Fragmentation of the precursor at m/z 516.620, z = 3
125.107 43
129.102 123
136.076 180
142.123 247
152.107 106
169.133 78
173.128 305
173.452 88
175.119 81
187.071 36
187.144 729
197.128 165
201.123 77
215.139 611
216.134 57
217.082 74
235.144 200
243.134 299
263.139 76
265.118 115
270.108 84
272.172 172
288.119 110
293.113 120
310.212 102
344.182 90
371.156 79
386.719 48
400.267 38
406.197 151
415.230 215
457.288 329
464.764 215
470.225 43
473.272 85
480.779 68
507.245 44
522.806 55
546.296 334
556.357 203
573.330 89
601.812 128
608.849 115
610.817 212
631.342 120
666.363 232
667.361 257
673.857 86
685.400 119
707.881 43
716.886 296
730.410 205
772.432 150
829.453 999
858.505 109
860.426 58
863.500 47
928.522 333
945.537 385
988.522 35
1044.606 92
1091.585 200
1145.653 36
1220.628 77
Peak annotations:
mz,ion
136.076,Y immonium
175.119,y1
187.144,a2
197.128,b2-18
215.139,b2
217.082,int(SE)
235.144,int(YV-28)
243.134,int(LE)
263.139,int(YV)
265.118,int(EY-28)
272.172,y2
293.113,int(EY)
310.212,b3-18
344.182,int(TLE)
386.719,y7^2+
400.267,y3
406.197,int(LEY)
415.230,y8^2+
457.288,y4
464.764,y9^2+
507.245,int(TLEY)
546.296,y10^2+
556.357,y5
601.812,y11-18^2+
610.817,y11^2+
667.361,y12^2+
685.400,y6
772.432,y7
829.453,y8
928.522,y9
1091.585,y10
1220.628,y11
Proposed peptides:
1) LTLEYVGSEVGKPR (prob. 99%)
Modifications: none
Explained intensity: 66%
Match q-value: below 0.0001
Source protein: DNA-directed RNA polymerase subunit beta (rpoB, A0AA86AJL6)
Residues: 67-80
Organism: Sulfurospirillum multivorans
Neutral mass: 1546.838 Da
Residues the ladder does not order: L1-T2
Likely also present: ITDATVSKVDELVR (3+, m/z 515.95): y5 631.342, y6 730.410, y7 858.505, y8 945.537, y9 1044.606, y10 1145.653

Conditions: The study covers Sulfurospirillum multivorans and Sulfurospirillum cavolei NBRC 109482. Experimental condition: material: cells; extract: crude extract, short SDS gel cleanup. The digesting enzyme was trypsin. Instrument and fragmentation method: Orbitrap Fusion, HCD.